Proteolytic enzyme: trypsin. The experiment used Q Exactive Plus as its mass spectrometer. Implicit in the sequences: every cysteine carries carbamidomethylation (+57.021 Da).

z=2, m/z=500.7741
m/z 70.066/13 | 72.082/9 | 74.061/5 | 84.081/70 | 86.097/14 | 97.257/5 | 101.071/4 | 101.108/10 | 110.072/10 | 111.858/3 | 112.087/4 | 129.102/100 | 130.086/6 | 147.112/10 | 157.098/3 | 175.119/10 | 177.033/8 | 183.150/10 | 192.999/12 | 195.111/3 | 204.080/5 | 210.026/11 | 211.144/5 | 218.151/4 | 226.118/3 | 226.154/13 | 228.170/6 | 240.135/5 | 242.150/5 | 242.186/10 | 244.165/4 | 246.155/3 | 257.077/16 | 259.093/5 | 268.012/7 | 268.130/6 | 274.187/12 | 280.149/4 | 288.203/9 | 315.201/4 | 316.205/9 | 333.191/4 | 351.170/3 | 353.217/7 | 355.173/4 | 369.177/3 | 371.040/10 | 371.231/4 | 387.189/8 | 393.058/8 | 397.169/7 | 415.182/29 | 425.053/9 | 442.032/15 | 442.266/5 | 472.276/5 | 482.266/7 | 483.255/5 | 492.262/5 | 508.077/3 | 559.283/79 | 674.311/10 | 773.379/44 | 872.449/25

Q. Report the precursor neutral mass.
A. 999.534 Da, obtained as 2 × (m/z − 1.00728).

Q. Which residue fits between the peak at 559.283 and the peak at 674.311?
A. Taking the difference yields 115.028, in agreement with aspartate (D), residue mass 115.027.

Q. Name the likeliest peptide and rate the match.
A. KVVDPETGR
Match confidence: very strong

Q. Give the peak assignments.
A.
- imm P, 70.066
- imm V, 72.082
- imm T, 74.061
- imm K-NH3, 84.081
- a1, 101.108
- imm R-NH3, 112.087
- y1, 175.119
- b2-NH3, 211.144
- b2, 228.170
- y5++, 280.149
- y3, 333.191
- y7++, 387.189
- b4, 442.266
- prec-NH3++, 492.262
- y5, 559.283
- y6, 674.311
- y7, 773.379
- y8, 872.449